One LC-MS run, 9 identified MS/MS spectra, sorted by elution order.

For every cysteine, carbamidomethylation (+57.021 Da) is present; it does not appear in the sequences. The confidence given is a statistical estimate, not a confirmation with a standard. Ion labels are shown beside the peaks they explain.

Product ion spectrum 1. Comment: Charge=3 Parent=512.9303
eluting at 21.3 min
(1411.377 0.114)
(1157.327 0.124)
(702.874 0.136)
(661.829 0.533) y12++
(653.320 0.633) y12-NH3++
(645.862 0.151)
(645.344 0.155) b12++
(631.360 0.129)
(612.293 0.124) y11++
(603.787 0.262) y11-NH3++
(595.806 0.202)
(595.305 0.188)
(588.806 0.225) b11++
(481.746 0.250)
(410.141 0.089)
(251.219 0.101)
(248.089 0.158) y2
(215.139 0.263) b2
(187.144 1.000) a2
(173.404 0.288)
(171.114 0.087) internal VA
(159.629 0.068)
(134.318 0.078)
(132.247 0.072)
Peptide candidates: {"TIVAEGHRPSQIND": 0.85}

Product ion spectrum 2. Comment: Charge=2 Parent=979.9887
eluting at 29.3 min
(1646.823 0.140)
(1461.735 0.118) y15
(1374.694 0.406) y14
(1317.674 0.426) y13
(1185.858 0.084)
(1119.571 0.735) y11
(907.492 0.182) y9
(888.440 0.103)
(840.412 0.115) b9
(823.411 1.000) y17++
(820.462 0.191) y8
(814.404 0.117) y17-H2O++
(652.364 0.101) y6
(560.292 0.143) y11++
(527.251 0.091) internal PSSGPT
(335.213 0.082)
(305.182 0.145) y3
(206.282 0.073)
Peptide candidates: {"LAEPSSGPTPN[Deamidated]SPAFTVSAK": 0.90}

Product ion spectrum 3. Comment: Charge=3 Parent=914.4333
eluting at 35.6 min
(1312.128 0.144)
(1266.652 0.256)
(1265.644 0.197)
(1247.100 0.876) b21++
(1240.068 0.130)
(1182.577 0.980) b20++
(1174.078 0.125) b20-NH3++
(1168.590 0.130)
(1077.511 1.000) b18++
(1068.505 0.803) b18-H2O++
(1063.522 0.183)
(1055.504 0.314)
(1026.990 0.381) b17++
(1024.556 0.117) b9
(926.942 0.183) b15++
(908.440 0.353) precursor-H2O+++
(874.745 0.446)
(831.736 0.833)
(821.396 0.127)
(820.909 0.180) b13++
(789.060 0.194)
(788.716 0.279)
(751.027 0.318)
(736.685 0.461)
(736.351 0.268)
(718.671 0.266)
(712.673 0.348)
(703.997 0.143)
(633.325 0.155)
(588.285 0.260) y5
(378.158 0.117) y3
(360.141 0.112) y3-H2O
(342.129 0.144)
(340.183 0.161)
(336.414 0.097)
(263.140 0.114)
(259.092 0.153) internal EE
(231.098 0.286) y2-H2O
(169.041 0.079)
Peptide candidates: {"FGLDHLDLIYCHRPDAETPIEET": 0.90}

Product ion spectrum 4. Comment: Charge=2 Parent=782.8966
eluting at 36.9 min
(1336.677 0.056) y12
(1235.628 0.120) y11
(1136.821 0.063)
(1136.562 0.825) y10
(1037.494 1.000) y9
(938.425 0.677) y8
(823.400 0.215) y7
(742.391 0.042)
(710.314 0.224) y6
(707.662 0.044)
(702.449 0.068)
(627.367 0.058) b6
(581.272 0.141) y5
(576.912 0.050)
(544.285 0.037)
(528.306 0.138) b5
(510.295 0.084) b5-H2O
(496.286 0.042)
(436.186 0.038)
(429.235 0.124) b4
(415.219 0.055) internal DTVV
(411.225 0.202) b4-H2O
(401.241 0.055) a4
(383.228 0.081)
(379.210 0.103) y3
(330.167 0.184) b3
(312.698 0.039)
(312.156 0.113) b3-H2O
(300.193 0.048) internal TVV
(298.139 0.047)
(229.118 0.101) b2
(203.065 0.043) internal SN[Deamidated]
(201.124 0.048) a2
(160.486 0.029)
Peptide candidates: {"LDTVVVDIESN[Deamidated]GFR": 0.95}

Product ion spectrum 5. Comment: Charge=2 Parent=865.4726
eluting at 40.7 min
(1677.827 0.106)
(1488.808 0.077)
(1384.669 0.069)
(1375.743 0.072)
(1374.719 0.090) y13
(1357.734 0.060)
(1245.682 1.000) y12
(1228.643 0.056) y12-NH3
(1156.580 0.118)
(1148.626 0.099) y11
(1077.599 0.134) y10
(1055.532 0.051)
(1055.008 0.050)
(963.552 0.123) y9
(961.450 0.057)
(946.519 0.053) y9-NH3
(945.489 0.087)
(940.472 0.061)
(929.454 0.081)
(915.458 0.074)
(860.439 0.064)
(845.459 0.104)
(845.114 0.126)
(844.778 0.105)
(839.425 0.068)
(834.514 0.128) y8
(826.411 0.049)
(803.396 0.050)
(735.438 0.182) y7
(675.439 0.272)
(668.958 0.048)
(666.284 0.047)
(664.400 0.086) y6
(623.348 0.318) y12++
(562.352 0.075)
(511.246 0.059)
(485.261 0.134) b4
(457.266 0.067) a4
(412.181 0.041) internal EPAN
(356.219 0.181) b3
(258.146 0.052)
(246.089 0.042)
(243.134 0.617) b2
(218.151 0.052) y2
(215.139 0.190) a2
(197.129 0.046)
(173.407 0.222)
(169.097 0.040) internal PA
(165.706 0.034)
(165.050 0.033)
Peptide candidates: {"LELEPANEVAGYLLAK": 0.99}

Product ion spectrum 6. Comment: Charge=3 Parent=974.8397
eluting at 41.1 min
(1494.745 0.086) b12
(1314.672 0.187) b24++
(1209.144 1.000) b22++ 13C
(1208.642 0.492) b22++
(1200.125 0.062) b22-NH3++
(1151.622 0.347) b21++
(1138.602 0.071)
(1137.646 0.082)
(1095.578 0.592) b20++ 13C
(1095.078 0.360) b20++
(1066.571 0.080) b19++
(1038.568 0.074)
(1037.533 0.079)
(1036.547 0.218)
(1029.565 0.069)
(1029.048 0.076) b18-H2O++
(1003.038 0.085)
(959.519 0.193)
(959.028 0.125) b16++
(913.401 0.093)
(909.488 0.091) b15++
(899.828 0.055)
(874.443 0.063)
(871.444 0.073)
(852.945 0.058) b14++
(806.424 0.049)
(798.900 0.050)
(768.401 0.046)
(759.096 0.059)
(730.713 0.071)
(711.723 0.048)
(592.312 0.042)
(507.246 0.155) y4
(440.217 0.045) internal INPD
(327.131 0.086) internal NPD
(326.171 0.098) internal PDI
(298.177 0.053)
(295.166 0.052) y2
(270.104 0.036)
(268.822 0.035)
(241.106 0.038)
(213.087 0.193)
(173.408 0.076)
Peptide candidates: {"WVDWHVVHQLGHPILVSAGGINPDIY": 0.90}

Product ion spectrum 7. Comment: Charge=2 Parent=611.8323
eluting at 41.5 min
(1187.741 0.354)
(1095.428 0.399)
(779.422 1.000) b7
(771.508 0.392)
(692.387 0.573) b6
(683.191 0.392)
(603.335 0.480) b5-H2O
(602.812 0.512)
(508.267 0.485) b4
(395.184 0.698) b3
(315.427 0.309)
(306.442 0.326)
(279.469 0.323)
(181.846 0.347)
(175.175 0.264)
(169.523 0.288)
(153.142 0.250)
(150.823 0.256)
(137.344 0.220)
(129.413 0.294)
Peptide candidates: {"AWHILASPTNL": 0.85}

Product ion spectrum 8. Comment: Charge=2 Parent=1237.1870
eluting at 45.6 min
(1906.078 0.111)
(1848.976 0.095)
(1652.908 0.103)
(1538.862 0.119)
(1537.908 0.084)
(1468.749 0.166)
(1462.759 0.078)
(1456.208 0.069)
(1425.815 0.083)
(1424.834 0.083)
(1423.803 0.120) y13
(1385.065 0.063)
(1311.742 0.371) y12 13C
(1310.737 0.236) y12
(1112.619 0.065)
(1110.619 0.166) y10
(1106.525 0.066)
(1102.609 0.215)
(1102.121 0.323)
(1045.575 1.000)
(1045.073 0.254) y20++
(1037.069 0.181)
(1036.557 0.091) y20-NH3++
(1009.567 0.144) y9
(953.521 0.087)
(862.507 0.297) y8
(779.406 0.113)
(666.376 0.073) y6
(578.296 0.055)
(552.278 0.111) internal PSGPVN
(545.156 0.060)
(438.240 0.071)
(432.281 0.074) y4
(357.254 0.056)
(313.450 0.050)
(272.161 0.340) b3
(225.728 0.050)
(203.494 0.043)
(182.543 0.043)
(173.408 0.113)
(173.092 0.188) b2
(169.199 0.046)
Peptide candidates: {"TAVLPSGPVNNISLTFPVAYAITK": 0.90}

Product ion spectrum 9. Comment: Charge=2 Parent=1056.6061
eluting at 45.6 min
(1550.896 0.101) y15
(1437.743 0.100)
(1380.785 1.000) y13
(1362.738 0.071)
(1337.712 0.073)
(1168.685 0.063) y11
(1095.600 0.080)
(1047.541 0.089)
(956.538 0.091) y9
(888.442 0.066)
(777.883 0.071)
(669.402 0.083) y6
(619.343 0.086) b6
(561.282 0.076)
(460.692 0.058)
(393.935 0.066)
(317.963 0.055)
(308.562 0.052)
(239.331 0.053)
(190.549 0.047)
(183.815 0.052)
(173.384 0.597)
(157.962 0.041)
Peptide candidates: {"LLSTFGIPDIVVSTPAINVR": 0.90}

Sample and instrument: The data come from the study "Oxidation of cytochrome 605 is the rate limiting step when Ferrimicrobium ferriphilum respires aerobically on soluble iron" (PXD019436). Taxon: Ferrimicrobium acidiphilum DSM 19497. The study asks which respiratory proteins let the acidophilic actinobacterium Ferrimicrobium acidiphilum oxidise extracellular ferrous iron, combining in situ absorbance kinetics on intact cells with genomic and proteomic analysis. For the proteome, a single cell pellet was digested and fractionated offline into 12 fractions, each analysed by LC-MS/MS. Conditions of this sample: strain: DSM 19497; material: cells. Digested with trypsin. How were the spectra acquired? On Orbitrap Fusion, using HCD.